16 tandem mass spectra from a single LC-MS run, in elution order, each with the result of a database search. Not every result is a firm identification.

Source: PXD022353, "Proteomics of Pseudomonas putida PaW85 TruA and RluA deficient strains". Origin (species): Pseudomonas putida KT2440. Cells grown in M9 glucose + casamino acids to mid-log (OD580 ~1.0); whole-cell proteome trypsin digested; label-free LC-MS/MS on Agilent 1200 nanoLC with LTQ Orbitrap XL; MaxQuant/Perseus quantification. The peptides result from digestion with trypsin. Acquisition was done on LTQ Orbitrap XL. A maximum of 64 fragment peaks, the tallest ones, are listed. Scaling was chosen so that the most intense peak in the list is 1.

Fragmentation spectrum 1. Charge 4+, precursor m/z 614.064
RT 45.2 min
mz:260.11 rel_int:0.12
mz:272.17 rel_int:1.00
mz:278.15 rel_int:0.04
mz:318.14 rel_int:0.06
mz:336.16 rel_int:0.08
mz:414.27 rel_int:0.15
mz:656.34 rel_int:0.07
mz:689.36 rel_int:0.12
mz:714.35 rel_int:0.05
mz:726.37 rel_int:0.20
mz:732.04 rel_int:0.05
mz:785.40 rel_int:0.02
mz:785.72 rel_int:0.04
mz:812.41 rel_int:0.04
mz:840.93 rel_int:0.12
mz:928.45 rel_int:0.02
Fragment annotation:
928.45 y8
714.35 y13 2+
812.41 y15 2+ +PV
840.93 y16 2+ +G
656.34 y19 3+ +TGK
689.36 y20 3+ +V
732.04 y21 3+ +Q
785.40 y22 3+ +C[Carbamidomethyl]
260.11 b2 +VC[Carbamidomethyl]
Assignment: VC[Carbamidomethyl]QVTGKGPVTGNNISHANN[Deamidated]KTR - speculative; alternatively VC[Carbamidomethyl]QVTGKGPVTGNNISHAN[Deamidated]NKTR - speculative; alternatively VC[Carbamidomethyl]QVTGKGPVTGN[Deamidated]NISHANNKTR - speculative; alternatively VC[Carbamidomethyl]QVTGKGPVTGNN[Deamidated]ISHANNKTR - speculative
The doubt is over which residue is modified.
Species: Pseudomonas putida

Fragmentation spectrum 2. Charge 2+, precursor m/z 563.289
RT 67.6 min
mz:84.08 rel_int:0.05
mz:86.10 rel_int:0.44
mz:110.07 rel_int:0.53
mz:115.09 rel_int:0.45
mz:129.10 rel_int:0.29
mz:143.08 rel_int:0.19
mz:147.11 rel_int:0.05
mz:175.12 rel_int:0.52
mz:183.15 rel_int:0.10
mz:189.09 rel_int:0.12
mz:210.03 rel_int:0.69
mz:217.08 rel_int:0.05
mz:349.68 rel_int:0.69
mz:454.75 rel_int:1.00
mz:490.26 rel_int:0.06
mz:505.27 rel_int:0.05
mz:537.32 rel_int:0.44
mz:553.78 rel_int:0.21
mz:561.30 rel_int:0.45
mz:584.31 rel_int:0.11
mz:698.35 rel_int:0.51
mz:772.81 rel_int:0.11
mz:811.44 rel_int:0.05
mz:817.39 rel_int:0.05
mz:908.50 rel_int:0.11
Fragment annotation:
175.12 y1 +R
490.26 y4 +SID
561.30 y5 +A
698.35 y6 +H
349.68 y6 2+
811.44 y7 +L
908.50 y8 +P
454.75 y8 2+
505.27 y9 2+ +T
217.08 b2 +DT
189.09 a2
553.78 precursor-H2O 2+
86.10 immonium L/I
110.07 immonium H
Assignment: DTPLHASIDR as its M+1 isotope - fair; alternatively DTPLHASLDR as its M+1 isotope - speculative
Mass alone cannot separate the I and L versions.

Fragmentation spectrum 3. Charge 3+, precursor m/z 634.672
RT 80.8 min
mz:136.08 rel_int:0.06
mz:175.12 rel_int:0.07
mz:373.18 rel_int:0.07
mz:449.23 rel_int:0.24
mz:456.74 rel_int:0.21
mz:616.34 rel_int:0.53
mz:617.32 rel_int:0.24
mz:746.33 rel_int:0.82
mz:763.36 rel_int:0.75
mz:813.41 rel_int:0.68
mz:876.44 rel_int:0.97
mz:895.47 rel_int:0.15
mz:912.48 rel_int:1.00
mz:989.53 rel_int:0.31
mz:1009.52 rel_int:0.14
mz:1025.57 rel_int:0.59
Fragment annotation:
449.23 y5
763.36 y8 +QGE
876.44 y9 +I
989.53 y10 +L
813.41 b8
912.48 b9 +V
456.74 b9 2+
1025.57 b10 +L
746.33 y8-NH3
373.18 y8-H2O 2+
Assignment: KVAPTDSNVLIQGESGTGK as its M+1 isotope - good
PTMs: none | Intensity explained: 83% | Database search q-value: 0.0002 | Species: Pseudomonas putida

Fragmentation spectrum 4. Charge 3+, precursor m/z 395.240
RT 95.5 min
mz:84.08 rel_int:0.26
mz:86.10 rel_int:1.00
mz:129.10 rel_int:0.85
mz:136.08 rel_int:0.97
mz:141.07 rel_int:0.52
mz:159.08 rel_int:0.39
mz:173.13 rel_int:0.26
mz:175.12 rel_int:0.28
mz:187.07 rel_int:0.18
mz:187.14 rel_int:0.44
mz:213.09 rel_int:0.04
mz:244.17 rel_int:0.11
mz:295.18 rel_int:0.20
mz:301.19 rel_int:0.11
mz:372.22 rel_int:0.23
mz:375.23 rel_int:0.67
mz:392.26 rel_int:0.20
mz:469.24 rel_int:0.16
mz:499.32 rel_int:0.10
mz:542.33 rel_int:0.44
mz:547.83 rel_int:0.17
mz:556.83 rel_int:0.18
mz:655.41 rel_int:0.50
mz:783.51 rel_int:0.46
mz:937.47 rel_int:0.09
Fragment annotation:
244.17 y2 +PK
301.19 y3 +G
372.22 y4 +A
542.33 y6 +GI
655.41 y7 +I
783.51 y8 +K
392.26 y8 2+
499.32 y10 2+ +TI
556.83 y11 2+ +D
187.07 b2 +AD
129.10 y1-H2O
547.83 y11-H2O 2+
159.08 a2
84.08 immonium K-NH3
86.10 immonium L/I
Assignment: ADTIKIGIAGPK - firm
PTMs: none | Intensity explained: 59% | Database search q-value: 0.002 | Species: Pseudomonas putida

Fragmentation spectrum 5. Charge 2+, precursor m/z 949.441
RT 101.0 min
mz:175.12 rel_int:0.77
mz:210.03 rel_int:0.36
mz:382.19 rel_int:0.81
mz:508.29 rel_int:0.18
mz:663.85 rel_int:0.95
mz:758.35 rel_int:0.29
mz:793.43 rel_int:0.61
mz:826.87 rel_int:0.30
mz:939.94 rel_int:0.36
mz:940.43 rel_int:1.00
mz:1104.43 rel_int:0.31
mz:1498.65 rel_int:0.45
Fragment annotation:
175.12 y1 +R
508.29 y4 +YAV
793.43 y6 +RE
758.35 y12 2+
826.87 y13 2+ +H
382.19 b3 +LMH
1104.43 b9
1498.65 y12-NH3
939.94 precursor-H2O 2+
940.43 precursor-NH3 2+
Assignment: LMHPSYEMDREYAVR as its M+1 isotope - good
PTMs: none | Intensity explained: 80% | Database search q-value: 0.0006 | Species: Pseudomonas putida

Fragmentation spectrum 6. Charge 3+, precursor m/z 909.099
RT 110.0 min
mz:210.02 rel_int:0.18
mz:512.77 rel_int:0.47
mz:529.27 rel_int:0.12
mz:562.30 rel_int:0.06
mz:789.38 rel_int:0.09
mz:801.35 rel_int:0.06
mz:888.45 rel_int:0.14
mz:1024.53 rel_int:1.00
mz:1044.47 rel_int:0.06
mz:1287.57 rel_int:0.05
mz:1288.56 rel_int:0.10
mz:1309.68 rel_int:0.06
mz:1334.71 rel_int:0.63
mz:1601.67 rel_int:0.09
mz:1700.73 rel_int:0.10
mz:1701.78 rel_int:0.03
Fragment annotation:
1024.53 y9
512.77 y9 2+
562.30 y10 2+ +V
1309.68 y12 +GE
789.38 y20 3+
1044.47 b8
1287.57 b10 +NE
1601.67 b13 +QGE
801.35 b13 2+
1700.73 b14 +V
Assignment: EQTWRDEVNEQGEVPVMEHAGKR as its M+1 isotope - tentative

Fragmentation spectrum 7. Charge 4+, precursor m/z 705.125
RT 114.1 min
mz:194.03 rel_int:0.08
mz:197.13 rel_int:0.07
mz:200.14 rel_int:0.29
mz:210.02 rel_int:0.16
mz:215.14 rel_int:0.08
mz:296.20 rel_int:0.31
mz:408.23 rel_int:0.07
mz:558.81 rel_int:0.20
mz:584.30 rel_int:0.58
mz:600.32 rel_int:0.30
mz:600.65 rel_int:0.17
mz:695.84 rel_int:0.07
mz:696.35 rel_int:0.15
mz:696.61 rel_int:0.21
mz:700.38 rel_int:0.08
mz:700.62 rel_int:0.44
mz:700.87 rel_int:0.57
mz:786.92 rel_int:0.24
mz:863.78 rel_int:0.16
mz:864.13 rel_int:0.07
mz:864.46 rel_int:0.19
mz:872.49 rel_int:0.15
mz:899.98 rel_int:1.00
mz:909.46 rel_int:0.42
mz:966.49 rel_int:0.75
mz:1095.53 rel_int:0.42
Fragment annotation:
872.49 y7
558.81 y9 2+ +PF
786.92 y12 2+ +YRH
899.98 y14 2+ +PE
600.32 y14 3+
863.78 y22 3+
408.23 b8-H2O 2+
695.84 b13-NH3 2+
200.14 a2
700.38 precursor-H2O 4+
700.62 precursor-NH3 4+
197.13 PV internal
700.87 precursor-NH3 4+ iso1
Assignment: QVIGHLANANPEYRHPFMIERPVK as its M+1 isotope - tentative

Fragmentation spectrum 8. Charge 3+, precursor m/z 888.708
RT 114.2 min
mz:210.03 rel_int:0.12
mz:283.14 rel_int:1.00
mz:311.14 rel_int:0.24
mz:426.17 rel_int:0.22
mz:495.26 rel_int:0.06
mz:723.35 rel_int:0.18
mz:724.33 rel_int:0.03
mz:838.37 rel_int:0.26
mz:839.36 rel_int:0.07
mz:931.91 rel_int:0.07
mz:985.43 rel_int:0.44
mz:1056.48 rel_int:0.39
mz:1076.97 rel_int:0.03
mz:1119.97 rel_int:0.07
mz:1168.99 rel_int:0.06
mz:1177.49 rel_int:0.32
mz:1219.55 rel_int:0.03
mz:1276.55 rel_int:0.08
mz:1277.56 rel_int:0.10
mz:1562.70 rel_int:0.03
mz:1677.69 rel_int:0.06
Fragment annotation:
495.26 y5
723.35 y7 +NN
838.37 y8 +D
985.43 y9 +F
1056.48 y10 +A
1219.55 y11 +Y
1276.55 y12 +G
1562.70 y15 +GQT
1677.69 y16 +N[Deamidated]
839.36 y16 2+
931.91 y18 2+ +GK
1119.97 y22 2+
1177.49 y23 2+ +D
311.14 b2 +YF
426.17 b3 +D
1168.99 y23-NH3 2+
283.14 a2
1277.56 y12 iso1
Assignment: YFDSSSDGKN[Deamidated]GQTGYAFDNNGGYAK - good; alternatively YFDSSSDGKNGQ[Deamidated]TGYAFDNNGGYAK - speculative
The doubt is over which residue is modified.
PTMs: deamidation on N10 | Intensity explained: 95% | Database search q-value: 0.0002 | Species: Pseudomonas putida

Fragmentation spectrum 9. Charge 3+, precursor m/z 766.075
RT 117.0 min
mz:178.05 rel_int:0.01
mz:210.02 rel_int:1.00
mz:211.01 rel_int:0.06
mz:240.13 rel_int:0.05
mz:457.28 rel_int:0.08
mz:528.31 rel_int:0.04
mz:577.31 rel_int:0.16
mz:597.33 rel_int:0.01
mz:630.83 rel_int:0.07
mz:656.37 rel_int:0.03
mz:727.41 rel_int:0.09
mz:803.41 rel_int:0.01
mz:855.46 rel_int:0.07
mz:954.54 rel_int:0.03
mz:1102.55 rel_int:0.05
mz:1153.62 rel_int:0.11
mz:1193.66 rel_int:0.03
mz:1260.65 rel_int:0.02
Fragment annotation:
457.28 y5
528.31 y6 +A
656.37 y7 +Q
727.41 y8 +A
855.46 y9 +Q
954.54 y10 +V
1193.66 y13 +PAA
597.33 y13 2+
803.41 b9
1102.55 b12 +VEA
240.13 APA internal
Assignment: GKFGGDVAAVEAPAAVQAQAPAAAK as its M+1 isotope - good
PTMs: none | Intensity explained: 26% | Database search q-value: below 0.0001 | Species: Pseudomonas putida

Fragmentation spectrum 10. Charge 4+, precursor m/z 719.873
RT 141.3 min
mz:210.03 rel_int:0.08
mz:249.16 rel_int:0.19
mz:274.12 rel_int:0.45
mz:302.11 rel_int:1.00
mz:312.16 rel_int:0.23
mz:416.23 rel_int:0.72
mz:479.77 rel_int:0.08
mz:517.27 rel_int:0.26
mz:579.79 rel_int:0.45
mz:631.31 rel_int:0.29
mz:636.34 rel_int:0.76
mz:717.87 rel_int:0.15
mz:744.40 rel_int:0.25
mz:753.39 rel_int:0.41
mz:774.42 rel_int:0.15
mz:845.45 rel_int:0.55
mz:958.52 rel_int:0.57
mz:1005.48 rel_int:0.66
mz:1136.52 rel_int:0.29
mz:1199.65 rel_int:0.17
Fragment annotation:
958.52 y9
479.77 y9 2+
774.42 b6
579.79 b10 2+
636.34 b11 2+ +L
717.87 b12 2+ +Y
753.39 b13 2+ +A
312.16 PVD internal
Assignment: RHPHVFPTGELYAPVDTPSLSEAQVK as its M+1 isotope - tentative

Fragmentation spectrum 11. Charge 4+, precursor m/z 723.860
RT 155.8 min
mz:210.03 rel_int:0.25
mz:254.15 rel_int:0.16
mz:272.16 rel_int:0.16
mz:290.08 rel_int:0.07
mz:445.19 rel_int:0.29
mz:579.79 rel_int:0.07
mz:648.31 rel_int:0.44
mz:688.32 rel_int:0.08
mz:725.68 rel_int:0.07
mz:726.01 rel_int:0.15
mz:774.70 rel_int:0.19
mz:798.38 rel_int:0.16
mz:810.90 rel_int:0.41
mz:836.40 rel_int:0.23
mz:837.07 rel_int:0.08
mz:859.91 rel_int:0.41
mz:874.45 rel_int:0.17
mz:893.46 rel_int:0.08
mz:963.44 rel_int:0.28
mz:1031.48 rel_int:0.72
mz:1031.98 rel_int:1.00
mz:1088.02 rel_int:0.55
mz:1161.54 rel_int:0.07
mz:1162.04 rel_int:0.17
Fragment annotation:
893.46 y7
579.79 y9 2+ +HQ
810.90 y13 2+
1031.48 y17 2+
1088.02 y18 2+ +I
725.68 y18 3+
1161.54 y19 2+ +F
774.70 y19 3+
798.38 y20 3+ +A
836.40 y21 3+ +N
272.16 b3 +IAS
254.15 b3-H2O
726.01 y18 3+ iso1
1031.98 y17 2+ iso1
1162.04 y19 2+ iso1
Assignment: IASLNAFIGC[Carbamidomethyl]SHPEHVHQGQFLIC[Carbamidomethyl]R as its M+1 isotope - good
PTMs: carbamidomethylation on C10 and carbamidomethylation on C24 | Intensity explained: 67% | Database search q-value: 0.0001 | Species: Pseudomonas putida

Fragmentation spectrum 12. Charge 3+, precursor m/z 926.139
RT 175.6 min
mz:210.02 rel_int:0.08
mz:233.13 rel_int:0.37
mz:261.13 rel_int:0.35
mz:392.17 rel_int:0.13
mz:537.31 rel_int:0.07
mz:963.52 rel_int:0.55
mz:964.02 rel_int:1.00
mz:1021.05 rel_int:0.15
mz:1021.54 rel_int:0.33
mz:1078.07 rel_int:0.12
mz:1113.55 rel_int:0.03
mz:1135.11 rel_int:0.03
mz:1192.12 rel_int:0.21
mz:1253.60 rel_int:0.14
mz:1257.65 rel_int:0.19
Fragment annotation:
964.02 y18 2+
1021.54 y19 2+ +D
1078.07 y20 2+ +L
1135.11 y21 2+ +N
1192.12 y22 2+ +N
1257.65 y23 2+ +M
261.13 b2 +M[Oxidation]L
392.17 b3 +M
233.13 a2
Assignment: M[Oxidation]LMNNLDPEVAENPKELVVYGGIGR as its M+2 isotope - good
PTMs: oxidation on M1 | Intensity explained: 73% | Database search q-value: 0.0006 | Species: Pseudomonas putida

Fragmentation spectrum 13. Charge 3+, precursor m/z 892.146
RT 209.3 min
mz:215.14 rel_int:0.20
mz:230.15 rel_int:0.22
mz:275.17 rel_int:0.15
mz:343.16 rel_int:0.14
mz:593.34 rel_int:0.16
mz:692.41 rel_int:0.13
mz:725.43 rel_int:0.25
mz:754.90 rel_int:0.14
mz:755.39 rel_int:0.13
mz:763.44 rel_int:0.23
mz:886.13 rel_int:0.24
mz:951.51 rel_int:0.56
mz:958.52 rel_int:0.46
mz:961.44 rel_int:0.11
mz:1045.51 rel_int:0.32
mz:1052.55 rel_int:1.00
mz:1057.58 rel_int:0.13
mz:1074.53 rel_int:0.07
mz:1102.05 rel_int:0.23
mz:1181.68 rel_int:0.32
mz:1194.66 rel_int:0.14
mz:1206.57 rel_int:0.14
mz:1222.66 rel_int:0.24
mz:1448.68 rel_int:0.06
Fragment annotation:
593.34 y5
692.41 y6 +V
763.44 y7 +A
951.51 y9 +GM
1052.55 y10 +T
1222.66 y12 +GI
343.16 b3 +VDQ
725.43 b6 +IIR
1194.66 b10
754.90 b13 2+ +EQG
886.13 precursor-NH3 3+
215.14 IT internal
Assignment: VDQIIRPLMQEQGITGMAVAIYAR as its M+1 isotope - good
PTMs: none | Intensity explained: 59% | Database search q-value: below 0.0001 | Species: Pseudomonas putida

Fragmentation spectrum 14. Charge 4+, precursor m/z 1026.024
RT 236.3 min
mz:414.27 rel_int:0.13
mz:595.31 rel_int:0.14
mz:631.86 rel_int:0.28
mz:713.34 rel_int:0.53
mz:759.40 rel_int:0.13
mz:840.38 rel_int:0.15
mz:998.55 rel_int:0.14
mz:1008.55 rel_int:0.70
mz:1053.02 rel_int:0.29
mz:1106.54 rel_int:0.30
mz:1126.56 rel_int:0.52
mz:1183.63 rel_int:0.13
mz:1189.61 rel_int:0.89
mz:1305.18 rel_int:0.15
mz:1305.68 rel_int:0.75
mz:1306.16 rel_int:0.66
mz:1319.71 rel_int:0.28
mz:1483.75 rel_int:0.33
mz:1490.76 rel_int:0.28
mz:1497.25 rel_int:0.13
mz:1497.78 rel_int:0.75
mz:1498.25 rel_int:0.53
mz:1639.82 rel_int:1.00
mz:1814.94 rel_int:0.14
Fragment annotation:
1483.75 y13
1053.02 y18 2+
1126.56 y19 2+ +F
1305.18 y22 2+ +PFL
1497.25 y26 2+
1106.54 b11
1490.76 b15
1305.68 y22 2+ iso1
Assignment: AEDGLVEAIHAPSISPFLFAVQWHPEWQAAKNPDSIK as its M+2 isotope - speculative; alternatively AEDGLVEAIHAPSLSPFLFAVQWHPEWQAAKNPDSIK as its M+2 isotope - speculative
Mass alone cannot separate the I and L versions.

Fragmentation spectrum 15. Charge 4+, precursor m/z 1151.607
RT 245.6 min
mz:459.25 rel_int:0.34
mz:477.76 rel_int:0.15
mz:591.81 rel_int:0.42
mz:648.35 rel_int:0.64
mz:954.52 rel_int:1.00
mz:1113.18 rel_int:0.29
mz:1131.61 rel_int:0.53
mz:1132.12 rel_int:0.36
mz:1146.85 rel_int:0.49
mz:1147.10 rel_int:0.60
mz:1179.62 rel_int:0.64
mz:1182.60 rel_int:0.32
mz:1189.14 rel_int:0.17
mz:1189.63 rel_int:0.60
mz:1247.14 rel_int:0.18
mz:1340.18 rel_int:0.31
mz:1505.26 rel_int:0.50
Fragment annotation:
459.25 y3 +HFR
954.52 y8
477.76 y8 2+
1131.61 y20 2+
1189.14 y21 2+ +N[Deamidated]
1505.26 y26 2+
1182.60 b10
591.81 b10 2+
648.35 b11 2+ +L
1146.85 precursor-NH3 4+
1147.10 precursor-NH3 4+ iso1
1189.63 y21 2+ iso1
Assignment: IADRIEQNLELLAITETWDN[Deamidated]GKPIRETLNADIPLAVDHFR as its M+2 isotope - tentative

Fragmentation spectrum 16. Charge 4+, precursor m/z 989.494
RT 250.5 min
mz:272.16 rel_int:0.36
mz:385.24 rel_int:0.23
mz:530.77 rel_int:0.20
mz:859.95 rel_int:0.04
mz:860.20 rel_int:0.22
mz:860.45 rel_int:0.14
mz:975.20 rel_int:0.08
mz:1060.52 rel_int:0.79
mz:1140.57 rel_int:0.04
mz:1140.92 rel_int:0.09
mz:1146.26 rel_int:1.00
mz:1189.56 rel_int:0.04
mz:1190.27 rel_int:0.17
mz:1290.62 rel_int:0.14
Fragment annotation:
1060.52 y11
530.77 y11 2+
1189.56 y12 +E
1290.62 y13 +T
272.16 LAS internal
Assignment: FGNEQQKAQFLTPLASGQM[Oxidation]LGAFALTEPQAGSDASSLK - speculative; alternatively FGSEQQKQQFLQPLASGAM[Oxidation]LGAFALTEPQAGSDASSLK - speculative
More than one sequence is compatible with the scan.